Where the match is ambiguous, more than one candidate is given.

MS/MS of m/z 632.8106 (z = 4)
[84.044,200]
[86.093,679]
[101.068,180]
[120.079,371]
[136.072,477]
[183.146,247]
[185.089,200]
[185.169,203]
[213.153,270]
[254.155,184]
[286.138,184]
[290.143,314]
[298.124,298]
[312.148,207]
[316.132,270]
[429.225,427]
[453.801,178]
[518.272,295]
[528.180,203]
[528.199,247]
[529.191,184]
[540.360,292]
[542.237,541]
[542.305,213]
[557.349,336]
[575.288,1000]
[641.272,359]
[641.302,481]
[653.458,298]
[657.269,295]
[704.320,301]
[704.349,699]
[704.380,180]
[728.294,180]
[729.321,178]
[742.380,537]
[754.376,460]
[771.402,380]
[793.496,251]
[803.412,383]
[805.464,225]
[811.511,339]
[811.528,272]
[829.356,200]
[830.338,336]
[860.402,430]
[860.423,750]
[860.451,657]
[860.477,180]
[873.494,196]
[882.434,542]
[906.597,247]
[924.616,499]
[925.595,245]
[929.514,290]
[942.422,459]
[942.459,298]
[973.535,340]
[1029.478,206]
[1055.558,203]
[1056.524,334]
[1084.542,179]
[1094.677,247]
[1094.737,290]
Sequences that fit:
  LPEADDIQYPSMLLLTADHDDR (probable, 90%)
Modified residues: none
Elemental formula: C109H170N28O39S
Calculated monoisotopic mass: 2527.1901 Da
Precursor mass error: +9.2 ppm
Precursor neutral mass: 2527.213 Da
Peak annotations: 183.146 [a2], 290.143 [y2], 542.237 [y4], 641.272 [b6], 657.269 [y5], 728.294 [y6], 742.380 [y13^2], 754.376 [b7], 829.356 [y7], 882.434 [b8], 942.422 [y8]

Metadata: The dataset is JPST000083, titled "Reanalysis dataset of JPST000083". Sample source (organism): Homo sapiens. The sample: strain: 414C2 induced pluripotent stem cell line; material: cells. Digestion: trypsin. Source instrument: TripleTOF 5600.